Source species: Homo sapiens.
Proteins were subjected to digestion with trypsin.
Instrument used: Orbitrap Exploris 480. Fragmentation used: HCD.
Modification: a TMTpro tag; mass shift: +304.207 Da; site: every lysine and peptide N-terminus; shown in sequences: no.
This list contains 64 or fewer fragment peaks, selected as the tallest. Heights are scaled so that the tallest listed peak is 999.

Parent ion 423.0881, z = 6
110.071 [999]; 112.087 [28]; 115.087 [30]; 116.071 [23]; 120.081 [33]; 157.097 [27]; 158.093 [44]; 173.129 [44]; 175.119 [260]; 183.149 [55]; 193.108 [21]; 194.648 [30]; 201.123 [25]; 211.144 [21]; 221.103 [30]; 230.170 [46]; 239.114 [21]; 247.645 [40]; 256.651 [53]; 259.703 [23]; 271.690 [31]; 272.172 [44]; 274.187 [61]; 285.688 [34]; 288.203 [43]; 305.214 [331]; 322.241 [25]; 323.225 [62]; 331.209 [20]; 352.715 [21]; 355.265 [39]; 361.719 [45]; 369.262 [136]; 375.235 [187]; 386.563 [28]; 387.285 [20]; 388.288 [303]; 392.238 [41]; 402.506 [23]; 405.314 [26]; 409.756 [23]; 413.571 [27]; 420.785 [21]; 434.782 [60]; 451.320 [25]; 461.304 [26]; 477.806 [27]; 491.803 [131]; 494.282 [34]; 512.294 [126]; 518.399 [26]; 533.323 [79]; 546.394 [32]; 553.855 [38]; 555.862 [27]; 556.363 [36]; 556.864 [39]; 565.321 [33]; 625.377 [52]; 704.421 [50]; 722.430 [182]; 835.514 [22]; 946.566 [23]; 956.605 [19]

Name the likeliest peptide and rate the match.
  KMNM(ox)HKIPLHTVR (prob. 98%)

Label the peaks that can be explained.
Imm-H at 110.071, Imm-R-NH3 at 112.087, y1-NH3 at 158.093, internal TV-CO at 173.129, y1 at 175.119, internal IP-CO at 183.149, internal TV at 201.123, internal IP at 211.144, internal HT-H2O at 221.103, internal HT at 239.114, y4-H2O++ at 247.645, y4++ at 256.651, y2 at 274.187, tag ion at 305.214, y6-H2O++ at 352.715, y6++ at 361.719, b1++ at 369.262, y3 at 375.235, b2++ at 434.782, b3++ at 491.803, y4-H2O at 494.282, y4 at 512.294, internal KI-CO at 518.399, internal KI at 546.394, b4++ at 565.321, y5 at 625.377, y6-H2O at 704.421, y6 at 722.430, y7 at 835.514

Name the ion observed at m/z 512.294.
m/z 512.294 is due to y4, that is, the last 4 residues (HTVR), charge 1+.

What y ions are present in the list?
y1, y2, y3, y4, y5, y6 and y7.